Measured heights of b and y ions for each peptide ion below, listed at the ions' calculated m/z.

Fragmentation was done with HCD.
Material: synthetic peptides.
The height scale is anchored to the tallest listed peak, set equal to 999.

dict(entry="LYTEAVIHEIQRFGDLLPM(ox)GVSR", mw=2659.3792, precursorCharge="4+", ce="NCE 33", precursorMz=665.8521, mz_values=[175.12, 262.15, 277.15, 331.67, 378.20, 388.21, 418.24, 565.28, 578.28, 624.32, 649.34, 662.02, 662.33, 677.35, 695.04, 718.72, 746.39, 761.74, 775.41, 795.42, 800.93, 802.93, 829.43, 829.44, 849.77, 867.45, 886.95, 927.49, 935.98, 943.49, 992.53, 1000.04, 1042.06, 1056.54, 1077.58], intensity_values=[66, 17, 201, 999, 48, 27, 246, 169, 27, 137, 27, 54, 738, 47, 33, 117, 47, 104, 63, 620, 24, 103, 72, 72, 194, 210, 551, 45, 315, 369, 207, 145, 59, 26, 92], annotation=["y1+", "y2+", "b2+", "y6++", "b3+", "y7++", "y4+", "y5+", "b5+", "y16+++", "b11++", "y17+++", "y6+", "b6+", "y18+++", "y19+++", "y13++", "y20+++", "y7+", "y21+++", "b13++", "y14++", "b22+++", "b14++", "y22+++", "y15++", "b15++", "b8+", "y16++", "b16++", "y17++", "b17++", "y18++", "b9+", "y19++"])

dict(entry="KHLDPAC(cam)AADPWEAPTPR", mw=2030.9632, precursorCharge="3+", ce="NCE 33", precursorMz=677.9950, mz_values=[175.12, 235.64, 266.16, 272.17, 331.68, 373.22, 379.25, 411.70, 447.22, 470.27, 477.25, 482.74, 494.27, 540.25, 541.31, 662.36, 670.35, 746.34, 822.39, 856.43, 893.43, 953.48, 964.47, 1068.51, 1079.49], intensity_values=[211, 71, 92, 110, 64, 57, 126, 94, 213, 554, 489, 127, 283, 173, 772, 161, 781, 73, 142, 386, 189, 999, 187, 154, 415], annotation=["y1+", "y4++", "b2+", "y2+", "b6++", "y3+", "b3+", "b7++", "b8++", "y4+", "y8++", "b9++", "b4+", "b10++", "y5+", "b6+", "y6+", "b13++", "b7+", "y7+", "b8+", "y8+", "b9+", "y9+", "b10+"])

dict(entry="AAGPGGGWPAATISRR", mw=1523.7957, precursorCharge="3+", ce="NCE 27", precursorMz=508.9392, mz_values=[143.08, 175.12, 200.10, 297.16, 354.18, 411.20, 436.26, 529.30, 557.81, 586.32, 614.83, 663.36, 691.87, 727.39, 871.51], intensity_values=[106, 14, 58, 5, 14, 9, 145, 63, 163, 289, 999, 375, 682, 72, 8], annotation=["b2+", "y1+", "b3+", "b4+", "b5+", "b6+", "y8++", "y9++", "y10++", "y11++", "y12++", "y13++", "y14++", "y15++", "y8+"])

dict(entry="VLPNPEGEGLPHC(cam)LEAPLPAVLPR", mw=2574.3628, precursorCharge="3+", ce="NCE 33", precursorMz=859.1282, mz_values=[175.12, 213.16, 272.17, 326.71, 385.26, 424.26, 431.78, 467.30, 484.32, 555.36, 652.41, 736.91, 765.50, 785.43, 841.97, 862.55, 870.48, 933.59, 935.01, 963.52, 1028.04, 1062.63, 1076.56, 1133.59, 1175.71, 1182.11, 1335.75, 1472.80, 1569.86, 1739.96], intensity_values=[25, 195, 156, 214, 116, 14, 21, 15, 63, 38, 679, 88, 50, 420, 30, 821, 133, 346, 21, 227, 63, 250, 999, 67, 156, 160, 154, 44, 341, 15], annotation=["y1+", "b2+", "y2+", "y6++", "y3+", "b4+", "y8++", "y9++", "y4+", "y5+", "y6+", "y13++", "y7+", "y14++", "y15++", "y8+", "y16++", "y9+", "y17++", "y18++", "y19++", "y10+", "y20++", "y21++", "y11+", "y22++", "y12+", "y13+", "y14+", "y16+"])

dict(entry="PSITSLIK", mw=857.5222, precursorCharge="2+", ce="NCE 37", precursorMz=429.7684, mz_values=[147.11, 185.09, 260.20, 298.18, 373.28, 460.31, 561.36, 674.44, 761.48], intensity_values=[999, 652, 546, 229, 125, 230, 262, 195, 540], annotation=["y1+", "b2+", "y2+", "b3+", "y3+", "y4+", "y5+", "y6+", "y7+"])

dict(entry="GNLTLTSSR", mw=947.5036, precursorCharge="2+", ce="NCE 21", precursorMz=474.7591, mz_values=[172.07, 175.12, 262.15, 282.16, 285.16, 332.68, 349.18, 386.20, 389.23, 446.25, 450.23, 499.29, 563.31, 600.34, 664.36, 687.37, 777.45], intensity_values=[445, 10, 37, 5, 293, 10, 171, 225, 144, 17, 645, 63, 829, 26, 999, 5, 212], annotation=["b2+", "y1+", "y2+", "y5++", "b3+", "y6++", "y3+", "b4+", "y7++", "y8++", "y4+", "b5+", "y5+", "b6+", "y6+", "b7+", "y7+"])